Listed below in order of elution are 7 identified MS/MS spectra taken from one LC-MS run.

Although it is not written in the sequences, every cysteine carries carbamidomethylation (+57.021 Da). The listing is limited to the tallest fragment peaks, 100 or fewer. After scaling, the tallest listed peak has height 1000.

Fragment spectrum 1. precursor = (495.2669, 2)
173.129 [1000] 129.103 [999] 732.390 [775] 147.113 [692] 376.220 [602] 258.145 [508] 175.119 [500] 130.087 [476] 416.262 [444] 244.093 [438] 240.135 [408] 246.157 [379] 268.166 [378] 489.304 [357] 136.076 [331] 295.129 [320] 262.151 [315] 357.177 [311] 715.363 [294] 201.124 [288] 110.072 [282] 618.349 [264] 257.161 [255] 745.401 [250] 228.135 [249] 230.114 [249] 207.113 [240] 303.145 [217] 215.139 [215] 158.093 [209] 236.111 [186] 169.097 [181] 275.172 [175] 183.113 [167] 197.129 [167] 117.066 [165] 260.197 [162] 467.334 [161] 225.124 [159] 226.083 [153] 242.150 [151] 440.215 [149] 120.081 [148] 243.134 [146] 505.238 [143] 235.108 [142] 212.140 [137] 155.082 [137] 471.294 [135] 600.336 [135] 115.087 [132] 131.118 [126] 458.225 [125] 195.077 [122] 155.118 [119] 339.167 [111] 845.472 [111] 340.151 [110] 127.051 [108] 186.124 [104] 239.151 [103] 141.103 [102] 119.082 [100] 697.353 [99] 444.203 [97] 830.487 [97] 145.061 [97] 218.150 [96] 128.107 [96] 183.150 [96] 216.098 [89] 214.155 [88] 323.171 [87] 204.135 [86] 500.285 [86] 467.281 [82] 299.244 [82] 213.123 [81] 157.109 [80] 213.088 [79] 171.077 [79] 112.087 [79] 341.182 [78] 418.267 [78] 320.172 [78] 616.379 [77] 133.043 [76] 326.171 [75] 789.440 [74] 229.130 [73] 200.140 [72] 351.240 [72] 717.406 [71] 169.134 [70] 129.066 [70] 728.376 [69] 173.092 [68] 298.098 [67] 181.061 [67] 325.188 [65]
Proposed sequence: GSINELTQK
Reliability: confident
PTMs: none
Protein match: Early endosome antigen 1 (Eea1, Q8BL66)
Explained peaks: a2 = 117.066; b2-H2O = 127.051; y1-H2O = 129.103; y1-NH3 = 130.087; b2 = 145.061; y1 = 147.113; b3-H2O = 240.135; y2-H2O = 257.161; b3 = 258.145; y2 = 275.172; int. INE-H2O = 339.167; int. INE = 357.177; y3 = 376.220; int. NELT = 458.225; y4-H2O = 471.294; y4 = 489.304; y5-H2O = 600.336; y5 = 618.349; b7-H2O = 697.353; b7 = 715.363; y6 = 732.390; y7 = 845.472

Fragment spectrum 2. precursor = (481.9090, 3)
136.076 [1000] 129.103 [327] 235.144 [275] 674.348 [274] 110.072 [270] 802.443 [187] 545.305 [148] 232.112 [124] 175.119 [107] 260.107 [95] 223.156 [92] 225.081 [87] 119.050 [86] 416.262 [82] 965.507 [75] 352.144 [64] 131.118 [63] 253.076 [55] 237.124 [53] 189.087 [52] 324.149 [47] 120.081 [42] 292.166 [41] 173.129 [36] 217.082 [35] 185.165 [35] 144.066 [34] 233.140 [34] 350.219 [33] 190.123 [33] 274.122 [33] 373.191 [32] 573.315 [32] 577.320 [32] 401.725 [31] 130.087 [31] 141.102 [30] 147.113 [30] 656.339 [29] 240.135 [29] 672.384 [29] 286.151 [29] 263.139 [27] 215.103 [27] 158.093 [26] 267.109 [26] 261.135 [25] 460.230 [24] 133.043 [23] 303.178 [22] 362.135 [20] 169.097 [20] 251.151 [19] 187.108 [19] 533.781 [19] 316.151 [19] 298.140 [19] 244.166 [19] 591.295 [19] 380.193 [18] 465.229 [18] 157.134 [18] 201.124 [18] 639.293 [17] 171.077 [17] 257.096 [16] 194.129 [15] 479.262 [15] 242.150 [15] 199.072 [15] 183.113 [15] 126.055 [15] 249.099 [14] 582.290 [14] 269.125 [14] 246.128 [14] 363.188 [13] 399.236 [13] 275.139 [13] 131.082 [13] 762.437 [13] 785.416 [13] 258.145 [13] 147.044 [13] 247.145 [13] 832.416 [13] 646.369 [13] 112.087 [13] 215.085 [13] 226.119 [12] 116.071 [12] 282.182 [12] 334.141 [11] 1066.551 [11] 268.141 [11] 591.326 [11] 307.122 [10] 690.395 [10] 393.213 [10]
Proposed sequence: YVDTYKEELQR
Reliability: confident
PTMs: none
Protein match: Torsin-3A (Tor3a, Q9ER38)
Explained peaks: imm(R-NH3) = 112.087; imm(Y) = 136.076; y1-NH3 = 158.093; y1 = 175.119; int. VD-CO = 187.108; int. DT-CO = 189.087; int. DT-H2O = 199.072; int. VD = 215.103; int. DT = 217.082; a2 = 235.144; int. KE-H2O = 240.135; int. LQ = 242.150; int. KE = 258.145; b2 = 263.139; y2-NH3 = 286.151; int. YK = 292.166; int. VDT-H2O = 298.140; y2 = 303.178; int. VDT = 316.151; y6-NH3 2+ = 393.213; y3-NH3 = 399.236; y6 2+ = 401.725; y3 = 416.262; y8 2+ = 533.781; y4 = 545.305; y9-H2O 2+ = 582.290; y9 2+ = 591.295; y5-H2O = 656.339; y5 = 674.348; y6-NH3 = 785.416; y6 = 802.443; y7 = 965.507; y8 = 1066.551

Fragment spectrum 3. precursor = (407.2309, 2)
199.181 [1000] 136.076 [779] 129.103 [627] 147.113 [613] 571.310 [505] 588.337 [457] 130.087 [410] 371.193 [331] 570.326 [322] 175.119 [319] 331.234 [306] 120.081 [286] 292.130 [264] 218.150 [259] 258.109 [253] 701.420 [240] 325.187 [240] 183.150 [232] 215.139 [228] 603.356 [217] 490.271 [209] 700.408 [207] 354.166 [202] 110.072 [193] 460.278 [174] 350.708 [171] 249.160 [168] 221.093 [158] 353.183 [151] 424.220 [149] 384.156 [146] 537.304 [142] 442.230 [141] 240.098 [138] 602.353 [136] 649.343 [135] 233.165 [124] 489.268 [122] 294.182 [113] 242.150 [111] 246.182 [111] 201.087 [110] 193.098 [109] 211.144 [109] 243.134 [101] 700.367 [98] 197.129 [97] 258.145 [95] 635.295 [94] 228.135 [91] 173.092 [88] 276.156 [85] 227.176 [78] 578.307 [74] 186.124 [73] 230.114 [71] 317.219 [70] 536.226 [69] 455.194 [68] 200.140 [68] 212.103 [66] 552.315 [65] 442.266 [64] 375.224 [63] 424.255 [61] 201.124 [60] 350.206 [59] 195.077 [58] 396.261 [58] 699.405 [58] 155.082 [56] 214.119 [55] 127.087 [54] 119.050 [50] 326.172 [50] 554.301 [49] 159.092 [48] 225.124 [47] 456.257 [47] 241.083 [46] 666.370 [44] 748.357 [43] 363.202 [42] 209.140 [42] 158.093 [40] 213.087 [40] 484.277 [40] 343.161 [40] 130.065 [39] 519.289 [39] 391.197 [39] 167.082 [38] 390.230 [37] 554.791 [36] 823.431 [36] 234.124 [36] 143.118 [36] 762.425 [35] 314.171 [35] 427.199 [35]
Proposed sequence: NIPVNEK
Reliability: probable
PTMs: none
Protein match: Histone deacetylase complex subunit SAP30L (Sap30l, Q5SQF8)
Explained peaks: y1-H2O = 129.103; y1-NH3 = 130.087; y1 = 147.113; a2 = 200.140; b2 = 228.135; y2-H2O = 258.145; y2 = 276.156; b3 = 325.187; y6 2+ = 350.206; a4 = 396.261; b4 = 424.255; y4 = 489.268; y6 = 699.405

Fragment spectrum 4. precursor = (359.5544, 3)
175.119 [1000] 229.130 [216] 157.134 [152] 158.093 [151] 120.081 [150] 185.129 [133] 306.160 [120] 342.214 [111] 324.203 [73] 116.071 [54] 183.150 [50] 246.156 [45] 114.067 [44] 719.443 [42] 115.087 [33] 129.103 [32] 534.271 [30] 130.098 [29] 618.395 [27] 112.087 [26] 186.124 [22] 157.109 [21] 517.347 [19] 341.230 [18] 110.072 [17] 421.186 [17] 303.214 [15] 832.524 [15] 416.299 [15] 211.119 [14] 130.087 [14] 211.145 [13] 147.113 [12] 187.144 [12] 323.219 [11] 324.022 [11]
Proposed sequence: FPLTTTLKR
Reliability: confident
PTMs: none
Protein match: Chitinase-like protein 4 (Chil4, Q91Z98)
Explained peaks: imm(R-NH3) = 112.087; imm(F) = 120.081; y1-H2O = 157.109; y1-NH3 = 158.093; y1 = 175.119; int. PL-CO = 183.150; int. PL = 211.145; y2 = 303.214; y3 = 416.299; y4 = 517.347; y5 = 618.395; y6 = 719.443; y7 = 832.524

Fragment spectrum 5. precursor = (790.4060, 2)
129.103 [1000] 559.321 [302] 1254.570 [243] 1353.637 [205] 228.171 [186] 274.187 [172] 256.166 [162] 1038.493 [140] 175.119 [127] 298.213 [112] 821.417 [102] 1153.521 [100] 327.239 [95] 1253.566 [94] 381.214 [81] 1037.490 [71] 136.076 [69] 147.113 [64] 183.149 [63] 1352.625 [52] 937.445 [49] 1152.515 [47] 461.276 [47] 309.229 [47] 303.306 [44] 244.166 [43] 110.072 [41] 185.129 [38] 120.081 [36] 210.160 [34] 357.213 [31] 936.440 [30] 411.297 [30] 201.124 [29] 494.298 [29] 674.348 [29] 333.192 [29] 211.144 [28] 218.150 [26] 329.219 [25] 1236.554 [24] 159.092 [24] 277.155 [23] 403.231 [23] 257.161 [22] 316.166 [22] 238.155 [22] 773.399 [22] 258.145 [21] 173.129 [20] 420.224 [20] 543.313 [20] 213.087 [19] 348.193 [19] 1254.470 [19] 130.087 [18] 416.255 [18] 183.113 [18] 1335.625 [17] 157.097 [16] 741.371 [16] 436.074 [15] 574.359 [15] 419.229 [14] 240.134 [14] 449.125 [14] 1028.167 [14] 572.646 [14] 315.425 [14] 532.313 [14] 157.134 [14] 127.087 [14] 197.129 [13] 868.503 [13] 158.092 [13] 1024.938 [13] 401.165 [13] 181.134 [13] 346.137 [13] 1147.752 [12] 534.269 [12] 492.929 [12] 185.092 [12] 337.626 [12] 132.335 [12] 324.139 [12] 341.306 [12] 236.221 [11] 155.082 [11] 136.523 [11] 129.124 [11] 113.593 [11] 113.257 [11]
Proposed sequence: VKVTDTDFDGVEVR
Reliability: confident
PTMs: none
Protein match: Neutral cholesterol ester hydrolase 1 (Nceh1, Q8BLF1)
Explained peaks: imm(F) = 120.081; y1-NH3 = 158.092; y1 = 175.119; b2-H2O = 210.160; b2-NH3 = 211.144; b2 = 228.171; y2-NH3 = 257.161; y2 = 274.187; b3-H2O = 309.229; b3 = 327.239; int. KVT = 329.219; int. DGVE = 401.165; y3 = 403.231; b5 = 543.313; y5 = 559.321; y6 = 674.348; b7-H2O = 741.371; y7 = 821.417; y8 = 936.440; y9 = 1037.490; y10 = 1152.515; y11 = 1253.566; y12 = 1352.625

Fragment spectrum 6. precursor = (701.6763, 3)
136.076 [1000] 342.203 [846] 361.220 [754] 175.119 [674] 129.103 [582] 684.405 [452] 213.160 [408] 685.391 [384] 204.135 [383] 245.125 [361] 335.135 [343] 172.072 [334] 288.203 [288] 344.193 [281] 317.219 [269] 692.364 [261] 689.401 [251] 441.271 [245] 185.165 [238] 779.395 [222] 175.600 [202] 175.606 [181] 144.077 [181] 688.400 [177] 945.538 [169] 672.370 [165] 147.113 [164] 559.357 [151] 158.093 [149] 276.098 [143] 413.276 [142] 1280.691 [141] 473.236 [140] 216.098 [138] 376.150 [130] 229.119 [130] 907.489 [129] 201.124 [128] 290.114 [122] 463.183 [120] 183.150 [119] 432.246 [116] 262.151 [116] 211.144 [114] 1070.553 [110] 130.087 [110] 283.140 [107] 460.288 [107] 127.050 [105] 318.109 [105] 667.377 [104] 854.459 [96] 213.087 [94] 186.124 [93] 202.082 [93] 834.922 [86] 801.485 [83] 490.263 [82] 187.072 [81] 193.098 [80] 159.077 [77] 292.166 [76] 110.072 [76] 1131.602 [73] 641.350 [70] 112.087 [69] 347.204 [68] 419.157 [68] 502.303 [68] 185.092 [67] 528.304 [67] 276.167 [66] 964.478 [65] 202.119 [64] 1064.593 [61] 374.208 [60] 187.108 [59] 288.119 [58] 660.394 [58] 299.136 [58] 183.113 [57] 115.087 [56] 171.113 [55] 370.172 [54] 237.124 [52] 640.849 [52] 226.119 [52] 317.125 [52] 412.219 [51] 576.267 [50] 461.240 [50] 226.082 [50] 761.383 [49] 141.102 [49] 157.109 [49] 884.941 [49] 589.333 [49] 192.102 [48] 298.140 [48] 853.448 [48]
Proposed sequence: NGYTGENSPLYKSPYDIGK
Reliability: confident
PTMs: none
Protein match: Chitinase-like protein 4 (Chil4, Q91Z98)
Explained peaks: y1-H2O = 129.103; y1-NH3 = 130.087; imm(Y) = 136.076; a2 = 144.077; y1 = 147.113; b2 = 172.072; y2-H2O = 186.124; y2-NH3 = 187.108; y2 = 204.135; int. TGE = 288.119; int. NSP = 299.136; b3-H2O = 317.125; y3 = 317.219; b3-NH3 = 318.109; b3 = 335.135; int. PLY = 374.208; int. PYD = 376.150; int. NSPL = 412.219; b4-NH3 = 419.157; y4 = 432.246; int. SPLY = 461.240; int. SPYD = 463.183; int. PLYK = 502.303; int. PLYKS = 589.333; y11 2+ = 640.849; y11 2+ iso1 = 641.350; y6 = 692.364; y7-H2O = 761.383; y7 = 779.395; y16 2+ = 884.941; y8 = 907.489; y9 = 1070.553; y11 = 1280.691

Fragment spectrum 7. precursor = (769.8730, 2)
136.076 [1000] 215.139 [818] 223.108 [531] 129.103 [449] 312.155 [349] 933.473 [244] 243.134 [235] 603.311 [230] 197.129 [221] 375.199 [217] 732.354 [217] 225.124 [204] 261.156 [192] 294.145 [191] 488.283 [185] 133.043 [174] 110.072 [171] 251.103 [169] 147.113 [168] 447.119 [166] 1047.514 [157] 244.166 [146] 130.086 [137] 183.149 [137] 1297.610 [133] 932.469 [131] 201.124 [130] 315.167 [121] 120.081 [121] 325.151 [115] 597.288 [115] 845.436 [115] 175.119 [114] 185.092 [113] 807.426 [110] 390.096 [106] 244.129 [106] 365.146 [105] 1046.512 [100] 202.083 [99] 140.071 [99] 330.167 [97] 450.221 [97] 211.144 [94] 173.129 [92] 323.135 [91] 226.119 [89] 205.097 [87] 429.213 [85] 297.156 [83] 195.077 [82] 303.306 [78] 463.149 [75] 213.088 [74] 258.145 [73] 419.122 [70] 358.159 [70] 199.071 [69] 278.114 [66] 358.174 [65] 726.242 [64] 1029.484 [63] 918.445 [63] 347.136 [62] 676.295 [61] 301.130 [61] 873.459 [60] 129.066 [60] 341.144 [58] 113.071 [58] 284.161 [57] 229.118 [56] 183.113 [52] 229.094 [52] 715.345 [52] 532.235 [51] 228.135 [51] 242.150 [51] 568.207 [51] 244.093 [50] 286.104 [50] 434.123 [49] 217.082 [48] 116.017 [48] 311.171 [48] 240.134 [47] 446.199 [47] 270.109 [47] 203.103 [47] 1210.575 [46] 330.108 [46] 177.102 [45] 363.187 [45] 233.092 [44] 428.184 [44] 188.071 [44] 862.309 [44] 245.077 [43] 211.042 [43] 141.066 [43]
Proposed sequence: ELSYNSLEDLNNK
Reliability: confident
PTMs: none
Explained peaks: y1-H2O = 129.103; y1-NH3 = 130.086; imm(Y) = 136.076; y1 = 147.113; a2 = 215.139; b2-H2O = 225.124; b2 = 243.134; y2-NH3 = 244.129; y2 = 261.156; int. NSL-H2O = 297.156; b3-H2O = 312.155; int. NSL = 315.167; b3 = 330.167; int. SYN-H2O = 347.136; int. LED = 358.159; y3-NH3 = 358.174; int. SYN = 365.146; y3 = 375.199; y4 = 488.283; y5 = 603.311; b6-H2O = 676.295; y6 = 732.354; y7 = 845.436; y8 = 932.469; y9-NH3 = 1029.484; y9 = 1046.512

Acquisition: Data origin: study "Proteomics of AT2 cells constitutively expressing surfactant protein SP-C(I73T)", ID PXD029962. This sample is of Mus musculus origin. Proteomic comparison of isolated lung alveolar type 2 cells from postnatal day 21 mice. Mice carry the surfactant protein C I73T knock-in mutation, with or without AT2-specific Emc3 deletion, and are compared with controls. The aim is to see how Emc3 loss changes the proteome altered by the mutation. Recorded for this sample: strain: C57BL/6J; material: isolated lung alveolar type 2 cells; genotype: Sftpc I73T knock-in (I73T/CreERT). Proteolysis: trypsin. For these measurements the instrument was Q Exactive HF and fragmentation was done by HCD.